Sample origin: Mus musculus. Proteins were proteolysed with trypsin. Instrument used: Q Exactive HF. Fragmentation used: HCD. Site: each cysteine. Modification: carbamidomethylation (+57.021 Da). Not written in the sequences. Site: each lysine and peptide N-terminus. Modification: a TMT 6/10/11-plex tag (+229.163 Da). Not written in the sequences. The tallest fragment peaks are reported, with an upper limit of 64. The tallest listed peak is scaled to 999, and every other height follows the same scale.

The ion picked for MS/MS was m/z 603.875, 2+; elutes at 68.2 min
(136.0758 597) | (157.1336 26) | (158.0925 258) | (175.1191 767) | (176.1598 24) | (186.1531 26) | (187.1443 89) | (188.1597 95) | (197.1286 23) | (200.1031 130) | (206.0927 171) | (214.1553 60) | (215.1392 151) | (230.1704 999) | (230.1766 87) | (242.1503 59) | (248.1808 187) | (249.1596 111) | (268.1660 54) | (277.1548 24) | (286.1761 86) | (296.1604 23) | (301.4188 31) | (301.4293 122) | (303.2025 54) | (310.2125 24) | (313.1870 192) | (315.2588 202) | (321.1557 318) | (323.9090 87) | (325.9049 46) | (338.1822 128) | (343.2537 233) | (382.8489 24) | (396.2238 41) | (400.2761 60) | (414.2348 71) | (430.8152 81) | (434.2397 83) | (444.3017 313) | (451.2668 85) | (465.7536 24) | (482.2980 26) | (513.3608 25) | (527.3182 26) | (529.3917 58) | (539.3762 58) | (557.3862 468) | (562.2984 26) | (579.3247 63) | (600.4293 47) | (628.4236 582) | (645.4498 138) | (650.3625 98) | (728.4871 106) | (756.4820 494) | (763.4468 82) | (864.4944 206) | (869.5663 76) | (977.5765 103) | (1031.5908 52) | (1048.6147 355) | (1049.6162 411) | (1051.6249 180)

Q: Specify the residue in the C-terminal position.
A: That is arginine (R).

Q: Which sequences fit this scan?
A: LTLAQLYR [0.99]

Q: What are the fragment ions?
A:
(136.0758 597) [imm. Y] | (157.1336 26) [unassigned] | (158.0925 258) [y1-17] | (175.1191 767) [y1] | (176.1598 24) [unassigned] | (186.1531 26) [unassigned] | (187.1443 89) [int. TL-28] | (188.1597 95) [unassigned] | (197.1286 23) [int. TL-18] | (200.1031 130) [int. AQ] | (206.0927 171) [unassigned] | (214.1553 60) [int. QL-28] | (215.1392 151) [int. TL] | (230.1704 999) [tag ion] | (230.1766 87) [unassigned] | (242.1503 59) [int. QL] | (248.1808 187) [unassigned] | (249.1596 111) [int. LY-28] | (268.1660 54) [int. TLA-18] | (277.1548 24) [int. LY] | (286.1761 86) [int. TLA] | (296.1604 23) [unassigned] | (301.4188 31) [unassigned] | (301.4293 122) [unassigned] | (303.2025 54) [unassigned] | (310.2125 24) [unassigned] | (313.1870 192) [int. LAQ] | (315.2588 202) [a1] | (321.1557 318) [y2-17] | (323.9090 87) [unassigned] | (325.9049 46) [unassigned] | (338.1822 128) [y2] | (343.2537 233) [b1] | (382.8489 24) [unassigned] | (396.2238 41) [unassigned] | (400.2761 60) [unassigned] | (414.2348 71) [int. TLAQ] | (430.8152 81) [unassigned] | (434.2397 83) [y3-17] | (444.3017 313) [b2] | (451.2668 85) [y3] | (465.7536 24) [unassigned] | (482.2980 26) [unassigned] | (513.3608 25) [unassigned] | (527.3182 26) [unassigned] | (529.3917 58) [a3] | (539.3762 58) [b3-18] | (557.3862 468) [b3] | (562.2984 26) [y4-17] | (579.3247 63) [y4] | (600.4293 47) [a4] | (628.4236 582) [b4] | (645.4498 138) [unassigned] | (650.3625 98) [y5] | (728.4871 106) [a5] | (756.4820 494) [b5] | (763.4468 82) [y6] | (864.4944 206) [y7] | (869.5663 76) [b6] | (977.5765 103) [unassigned] | (1031.5908 52) [unassigned] | (1048.6147 355) [unassigned] | (1049.6162 411) [unassigned] | (1051.6249 180) [unassigned]

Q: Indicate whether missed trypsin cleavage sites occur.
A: There are none.

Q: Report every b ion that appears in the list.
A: b1, b2, b3, b4, b5 and b6.